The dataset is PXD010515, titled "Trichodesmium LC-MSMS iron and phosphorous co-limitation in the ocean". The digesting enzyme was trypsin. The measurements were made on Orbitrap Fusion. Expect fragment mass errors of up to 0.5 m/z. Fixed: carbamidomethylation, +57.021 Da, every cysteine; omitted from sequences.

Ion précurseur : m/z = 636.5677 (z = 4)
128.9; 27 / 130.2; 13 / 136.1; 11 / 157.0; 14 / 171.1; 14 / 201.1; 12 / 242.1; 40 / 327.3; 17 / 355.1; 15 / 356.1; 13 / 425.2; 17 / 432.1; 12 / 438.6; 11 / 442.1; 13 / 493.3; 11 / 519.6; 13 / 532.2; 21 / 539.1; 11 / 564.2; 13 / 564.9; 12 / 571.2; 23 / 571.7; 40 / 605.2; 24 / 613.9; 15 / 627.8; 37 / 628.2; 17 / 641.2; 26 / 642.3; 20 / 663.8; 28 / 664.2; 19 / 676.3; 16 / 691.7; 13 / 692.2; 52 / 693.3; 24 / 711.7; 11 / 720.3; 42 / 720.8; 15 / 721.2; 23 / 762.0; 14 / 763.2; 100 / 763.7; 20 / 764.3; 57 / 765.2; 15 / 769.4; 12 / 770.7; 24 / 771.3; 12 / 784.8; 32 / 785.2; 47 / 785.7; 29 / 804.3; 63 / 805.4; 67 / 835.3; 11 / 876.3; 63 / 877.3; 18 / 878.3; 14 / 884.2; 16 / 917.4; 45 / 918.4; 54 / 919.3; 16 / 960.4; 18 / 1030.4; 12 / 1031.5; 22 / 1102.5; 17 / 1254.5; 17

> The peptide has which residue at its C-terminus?
Lysine, written K.

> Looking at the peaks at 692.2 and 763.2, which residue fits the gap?
A difference of 71.0 is observed; it matches alanine (A), residue mass 71.0.

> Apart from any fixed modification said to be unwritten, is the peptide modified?
Negative.

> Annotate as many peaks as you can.
- 242.1: b2
- 438.6: y8++
- 442.1: b7++
- 532.2: y5
- 571.7: b9++
- 627.8: b10++
- 663.8: b11++
- 691.7: b12++
- 692.2: y6
- 693.3: y6 isotope
- 720.3: b13++
- 763.2: y7
- 785.2: b14++
- 876.3: y8
- 877.3: y8 isotope
- 917.4: b17-H2O++
- 1254.5: b10

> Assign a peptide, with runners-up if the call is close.
1. KLEPYHDEELAGGEVIACEAGKK | 99%